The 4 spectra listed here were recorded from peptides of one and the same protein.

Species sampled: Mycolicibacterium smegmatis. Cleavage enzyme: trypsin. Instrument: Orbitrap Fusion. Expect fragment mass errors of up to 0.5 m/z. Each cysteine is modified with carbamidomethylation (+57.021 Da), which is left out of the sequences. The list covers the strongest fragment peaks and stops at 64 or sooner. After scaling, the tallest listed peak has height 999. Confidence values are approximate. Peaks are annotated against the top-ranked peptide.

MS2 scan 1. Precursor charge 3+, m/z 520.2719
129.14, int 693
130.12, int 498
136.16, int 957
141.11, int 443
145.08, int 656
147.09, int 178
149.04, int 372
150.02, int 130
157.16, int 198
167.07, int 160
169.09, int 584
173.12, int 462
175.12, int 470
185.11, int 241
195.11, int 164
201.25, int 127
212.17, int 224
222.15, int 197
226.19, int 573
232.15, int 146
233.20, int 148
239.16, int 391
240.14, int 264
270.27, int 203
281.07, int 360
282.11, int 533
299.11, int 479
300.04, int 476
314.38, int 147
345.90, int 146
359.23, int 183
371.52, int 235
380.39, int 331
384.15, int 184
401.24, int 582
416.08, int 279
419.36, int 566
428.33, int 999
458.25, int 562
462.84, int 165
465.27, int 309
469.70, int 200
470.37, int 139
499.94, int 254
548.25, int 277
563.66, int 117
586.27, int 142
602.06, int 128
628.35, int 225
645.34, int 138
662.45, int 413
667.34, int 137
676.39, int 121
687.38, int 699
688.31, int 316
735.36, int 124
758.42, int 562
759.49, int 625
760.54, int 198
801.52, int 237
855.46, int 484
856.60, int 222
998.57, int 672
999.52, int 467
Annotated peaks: [(175.12, "y1 +R"), (401.24, "y3 +PE"), (201.25, "y3++"), (548.25, "y4 +F"), (662.45, "y5 +N"), (759.49, "y6 +P"), (380.39, "y6++"), (416.08, "y7++ +A"), (998.57, "y9 +PA"), (499.94, "y9++"), (173.12, "b2 +TA"), (628.35, "b12++"), (157.16, "y1-H2O"), (645.34, "y5-NH3"), (145.08, "a2"), (136.16, "Imm-Y"), (760.54, "y6 isotope"), (999.52, "y9 isotope")]
Proposed peptide: TAYPKPAAPNFPER, probability 99%

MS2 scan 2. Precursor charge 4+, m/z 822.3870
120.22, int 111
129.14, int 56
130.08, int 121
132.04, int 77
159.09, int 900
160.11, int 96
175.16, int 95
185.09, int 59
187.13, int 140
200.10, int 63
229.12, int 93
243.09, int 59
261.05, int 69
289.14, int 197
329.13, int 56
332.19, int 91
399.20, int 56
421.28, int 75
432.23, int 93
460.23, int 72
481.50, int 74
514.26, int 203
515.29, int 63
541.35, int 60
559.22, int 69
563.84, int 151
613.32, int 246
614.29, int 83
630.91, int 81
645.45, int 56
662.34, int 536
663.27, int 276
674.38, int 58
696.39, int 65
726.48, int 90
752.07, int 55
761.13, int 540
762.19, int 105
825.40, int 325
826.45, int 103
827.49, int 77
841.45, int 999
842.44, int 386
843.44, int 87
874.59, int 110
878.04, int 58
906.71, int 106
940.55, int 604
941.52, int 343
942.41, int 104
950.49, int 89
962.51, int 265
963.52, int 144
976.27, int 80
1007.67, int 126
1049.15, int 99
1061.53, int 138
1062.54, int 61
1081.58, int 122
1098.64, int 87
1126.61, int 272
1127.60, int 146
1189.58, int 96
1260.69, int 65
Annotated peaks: [(175.16, "y1 +R"), (289.14, "y2 +N"), (662.34, "y5 +PFE"), (825.40, "y6 +Y"), (962.51, "y7 +H"), (1061.53, "y8 +V"), (1189.58, "y9 +Q"), (1260.69, "y10 +A"), (630.91, "y10++"), (761.13, "y12++ +PY"), (878.04, "y14++ +SM(ox)"), (906.71, "y15++ +G"), (1007.67, "y17++ +DS"), (399.20, "b3 +RIE"), (200.10, "b3++"), (514.26, "b4 +D"), (613.32, "b5 +V"), (726.48, "b6 +L"), (841.45, "b7 +D"), (421.28, "b7++"), (940.55, "b8 +V"), (1126.61, "b9 +W"), (563.84, "b9++"), (129.14, "a1"), (1098.64, "a9"), (120.22, "Imm-F"), (159.09, "Imm-W"), (515.29, "b4 isotope"), (614.29, "b5 isotope"), (663.27, "y5 isotope"), (826.45, "y6 isotope"), (842.44, "b7 isotope"), (941.52, "b8 isotope"), (963.52, "y7 isotope"), (1062.54, "y8 isotope"), (1127.60, "b9 isotope")]
Proposed peptide: RIEDVLDVWFDSGSM(ox)PYAQVHYPFENR, probability 99%

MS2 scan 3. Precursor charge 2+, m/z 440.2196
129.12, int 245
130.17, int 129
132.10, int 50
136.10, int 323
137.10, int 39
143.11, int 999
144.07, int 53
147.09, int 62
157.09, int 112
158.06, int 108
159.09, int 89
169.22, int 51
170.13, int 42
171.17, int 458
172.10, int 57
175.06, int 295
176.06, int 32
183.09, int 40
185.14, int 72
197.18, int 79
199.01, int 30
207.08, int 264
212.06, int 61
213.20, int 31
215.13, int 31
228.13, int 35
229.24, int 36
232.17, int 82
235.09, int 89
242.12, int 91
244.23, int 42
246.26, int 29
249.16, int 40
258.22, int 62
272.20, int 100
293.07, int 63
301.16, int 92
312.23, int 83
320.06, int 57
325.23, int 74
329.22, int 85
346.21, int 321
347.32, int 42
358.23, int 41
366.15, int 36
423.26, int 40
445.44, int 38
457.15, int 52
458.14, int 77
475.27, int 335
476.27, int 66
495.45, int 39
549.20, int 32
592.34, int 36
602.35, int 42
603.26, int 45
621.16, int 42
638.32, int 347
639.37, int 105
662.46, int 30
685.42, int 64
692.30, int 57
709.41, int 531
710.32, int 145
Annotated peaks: [(175.06, "y1 +R"), (346.21, "y3 +GN"), (475.27, "y4 +E"), (638.32, "y5 +Y"), (709.41, "y6 +A"), (171.17, "b2 +GL"), (242.12, "b3 +A"), (157.09, "y1-H2O"), (272.20, "y2-NH3"), (329.22, "y3-NH3"), (692.30, "y6-NH3"), (143.11, "a2"), (136.10, "Imm-Y"), (476.27, "y4 isotope"), (639.37, "y5 isotope"), (710.32, "y6 isotope")]
Proposed peptide: GLAYEGNR, probability 99%

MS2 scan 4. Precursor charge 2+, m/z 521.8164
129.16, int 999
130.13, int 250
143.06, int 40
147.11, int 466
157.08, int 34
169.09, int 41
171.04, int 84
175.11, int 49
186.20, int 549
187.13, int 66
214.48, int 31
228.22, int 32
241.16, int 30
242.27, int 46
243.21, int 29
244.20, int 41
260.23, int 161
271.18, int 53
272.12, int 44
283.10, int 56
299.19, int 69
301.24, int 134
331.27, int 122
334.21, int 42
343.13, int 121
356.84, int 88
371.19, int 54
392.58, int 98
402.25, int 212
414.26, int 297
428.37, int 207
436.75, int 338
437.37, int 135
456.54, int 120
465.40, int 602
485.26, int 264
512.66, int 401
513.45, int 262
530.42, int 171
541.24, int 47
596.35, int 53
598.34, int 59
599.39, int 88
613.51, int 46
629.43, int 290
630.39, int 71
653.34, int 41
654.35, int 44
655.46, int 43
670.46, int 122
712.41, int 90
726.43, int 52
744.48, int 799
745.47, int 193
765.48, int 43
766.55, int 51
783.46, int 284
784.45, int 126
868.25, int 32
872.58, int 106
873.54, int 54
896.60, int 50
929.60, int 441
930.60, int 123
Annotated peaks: [(147.11, "y1 +K"), (260.23, "y2 +I"), (331.27, "y3 +A"), (402.25, "y4 +A"), (530.42, "y5 +Q"), (629.43, "y6 +V"), (744.48, "y7 +D"), (872.58, "y8 +K"), (436.75, "y8++"), (929.60, "y9 +G"), (465.40, "y9++"), (171.04, "b2 +IG"), (299.19, "b3 +K"), (414.26, "b4 +D"), (712.41, "b7 +VQA"), (356.84, "b7++"), (783.46, "b8 +A"), (896.60, "b9 +I"), (129.16, "y1-H2O"), (242.27, "y2-H2O"), (726.43, "y7-H2O"), (765.48, "b8-H2O"), (766.55, "b8-NH3"), (143.06, "a2"), (271.18, "a3"), (512.66, "precursor-H2O++"), (630.39, "y6 isotope"), (745.47, "y7 isotope"), (784.45, "b8 isotope"), (873.54, "y8 isotope"), (930.60, "y9 isotope")]
Proposed peptide: IGKDVQAAIK, probability 99%

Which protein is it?
Isoleucine--tRNA ligase (ileS, A0QX46).

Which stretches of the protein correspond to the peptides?
TAYPKPAAPNFPER (2-15), GLAYEGNR (171-178), RIEDVLDVWFDSGSMPYAQVHYPFENR (531-557), IGKDVQAAIK (892-901).

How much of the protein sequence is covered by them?
6%, that is 59 of 1040 residues.